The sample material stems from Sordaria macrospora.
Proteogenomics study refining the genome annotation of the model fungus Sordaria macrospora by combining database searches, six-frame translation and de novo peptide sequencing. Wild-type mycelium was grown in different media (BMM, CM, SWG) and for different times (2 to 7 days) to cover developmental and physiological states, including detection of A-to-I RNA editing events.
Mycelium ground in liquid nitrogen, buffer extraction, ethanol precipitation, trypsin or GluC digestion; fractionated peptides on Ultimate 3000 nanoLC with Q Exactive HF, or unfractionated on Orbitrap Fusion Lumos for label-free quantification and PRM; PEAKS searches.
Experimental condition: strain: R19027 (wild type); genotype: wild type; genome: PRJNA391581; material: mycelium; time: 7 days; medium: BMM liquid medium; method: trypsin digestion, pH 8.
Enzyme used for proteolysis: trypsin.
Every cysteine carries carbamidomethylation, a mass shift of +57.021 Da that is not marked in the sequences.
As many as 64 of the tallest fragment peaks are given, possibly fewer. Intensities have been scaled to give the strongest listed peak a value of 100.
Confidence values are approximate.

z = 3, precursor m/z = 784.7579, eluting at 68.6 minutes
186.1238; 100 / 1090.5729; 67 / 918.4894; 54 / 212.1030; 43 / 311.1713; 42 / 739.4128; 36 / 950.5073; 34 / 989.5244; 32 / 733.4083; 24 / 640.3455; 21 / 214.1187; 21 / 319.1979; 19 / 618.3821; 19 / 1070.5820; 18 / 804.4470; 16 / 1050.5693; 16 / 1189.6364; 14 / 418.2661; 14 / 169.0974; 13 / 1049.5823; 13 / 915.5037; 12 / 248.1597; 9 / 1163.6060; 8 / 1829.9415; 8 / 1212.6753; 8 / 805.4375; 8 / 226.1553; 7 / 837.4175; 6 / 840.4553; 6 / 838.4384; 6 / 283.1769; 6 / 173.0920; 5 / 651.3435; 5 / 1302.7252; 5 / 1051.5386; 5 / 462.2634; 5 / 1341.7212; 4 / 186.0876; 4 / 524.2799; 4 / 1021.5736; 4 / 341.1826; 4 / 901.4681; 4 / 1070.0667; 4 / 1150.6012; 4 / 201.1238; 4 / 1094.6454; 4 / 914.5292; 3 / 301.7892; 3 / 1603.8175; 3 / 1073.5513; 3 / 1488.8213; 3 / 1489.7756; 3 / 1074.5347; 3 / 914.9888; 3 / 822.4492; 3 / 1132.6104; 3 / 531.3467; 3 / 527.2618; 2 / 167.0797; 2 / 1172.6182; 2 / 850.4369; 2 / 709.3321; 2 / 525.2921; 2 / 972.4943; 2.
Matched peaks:
248.1597  y2+ +TK
319.1979  y3+ +A
418.2661  y4+ +V
531.3467  y5+ +L
618.3821  y6+ +S
733.4083  y7+ +D
804.4470  y8+ +A
918.4894  y9+ +N
989.5244  y10+ +A
1090.5729  y11+ +T
1189.6364  y12+ +V
1302.7252  y13+ +L
1488.8213  y14+ +W
1603.8175  y15+ +D
914.9888  y17++ +PK
1070.0667  y20++ +PNV
214.1187  b2+ +NV
311.1713  b3+ +P
524.2799  b5+ +NV
1163.6060  b10+
201.1238  y4-NH3++
901.4681  y9-NH3+
972.4943  y10-NH3+
1073.5513  y11-NH3+
1172.6182  y12-NH3+
186.1238  a2+
283.1769  a3+
173.0920  internal TA
186.0876  internal AN
212.1030  internal PN
226.1553  internal PK
341.1826  internal PKD
527.2618  internal PKDW
640.3455  internal PKDWL
651.3435  internal PNVPKD
739.4128  internal PKDWLV
First choice: NVPNVPKDWLVTANADSLVATK
Assignment confidence: high
Mods: none | Mass error: +1.4 ppm | Intensity explained: 75% | Protein match: Uncharacterized protein (SMACR_00206, A0A8S9A4A3) | Protein's organism: Sordaria macrospora | Precursor neutral mass: 2351.252 Da | Residues whose order the peaks leave open: N1-V2, N4-V5, P6-K7, T21-K22